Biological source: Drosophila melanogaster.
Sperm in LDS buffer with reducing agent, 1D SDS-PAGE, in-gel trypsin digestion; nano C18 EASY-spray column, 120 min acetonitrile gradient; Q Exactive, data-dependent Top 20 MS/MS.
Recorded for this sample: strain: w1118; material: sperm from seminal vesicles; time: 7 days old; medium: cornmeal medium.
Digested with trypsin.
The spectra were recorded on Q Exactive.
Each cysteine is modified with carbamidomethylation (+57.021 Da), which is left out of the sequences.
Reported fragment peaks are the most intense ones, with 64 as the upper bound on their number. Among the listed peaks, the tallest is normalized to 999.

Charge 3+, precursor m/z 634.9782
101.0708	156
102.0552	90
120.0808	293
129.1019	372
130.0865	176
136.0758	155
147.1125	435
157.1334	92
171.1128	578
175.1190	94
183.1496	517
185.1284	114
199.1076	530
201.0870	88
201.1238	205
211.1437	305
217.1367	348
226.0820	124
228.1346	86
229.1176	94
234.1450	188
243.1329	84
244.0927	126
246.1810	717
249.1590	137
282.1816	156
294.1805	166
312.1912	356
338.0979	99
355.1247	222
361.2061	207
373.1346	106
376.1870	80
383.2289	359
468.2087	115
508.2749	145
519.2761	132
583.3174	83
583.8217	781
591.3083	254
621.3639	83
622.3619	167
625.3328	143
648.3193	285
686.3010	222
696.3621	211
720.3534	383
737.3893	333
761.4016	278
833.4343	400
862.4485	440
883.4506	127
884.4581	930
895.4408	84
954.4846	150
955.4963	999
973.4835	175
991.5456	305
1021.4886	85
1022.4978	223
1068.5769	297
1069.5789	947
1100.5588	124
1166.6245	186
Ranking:
1. ENELAEVQQTLEDAVSK (near certain, 99%)
Modifications: none
Molecular formula: C79H131N21O33
Intensity explained: 22%
Protein: Male fertility factor kl3 (kl-3, A8Y5B7)
Species: Drosophila melanogaster
Neutral mass: 1901.913 Da
Residues the ladder does not order: E1-N2, L4-E6, V7-Q9, D13-V15
Fragment ions:
101.0708	156 = immonium Q
102.0552	90 = a1
120.0808	293 = unknown
129.1019	372 = y1-H2O
130.0865	176 = y1-NH3
136.0758	155 = unknown
147.1125	435 = y1
157.1334	92 = unknown
171.1128	578 = unknown
175.1190	94 = unknown
183.1496	517 = unknown
185.1284	114 = unknown
199.1076	530 = unknown
201.0870	88 = unknown
201.1238	205 = unknown
211.1437	305 = unknown
217.1367	348 = unknown
226.0820	124 = b2-H2O
228.1346	86 = unknown
229.1176	94 = unknown
234.1450	188 = y2
243.1329	84 = unknown
244.0927	126 = b2
246.1810	717 = unknown
249.1590	137 = unknown
282.1816	156 = unknown
294.1805	166 = unknown
312.1912	356 = unknown
338.0979	99 = unknown
355.1247	222 = b3-H2O
361.2061	207 = unknown
373.1346	106 = b3
376.1870	80 = unknown
383.2289	359 = unknown
468.2087	115 = b4-H2O
508.2749	145 = unknown
519.2761	132 = y5
583.3174	83 = unknown
583.8217	781 = unknown
591.3083	254 = unknown
621.3639	83 = unknown
622.3619	167 = unknown
625.3328	143 = unknown
648.3193	285 = y6
686.3010	222 = b6
696.3621	211 = unknown
720.3534	383 = unknown
737.3893	333 = unknown
761.4016	278 = y7
833.4343	400 = unknown
862.4485	440 = y8
883.4506	127 = unknown
884.4581	930 = unknown
895.4408	84 = unknown
954.4846	150 = unknown
955.4963	999 = unknown
973.4835	175 = y9-NH3
991.5456	305 = unknown
1021.4886	85 = unknown
1022.4978	223 = unknown
1068.5769	297 = unknown
1069.5789	947 = unknown
1100.5588	124 = y10-H2O
1166.6245	186 = unknown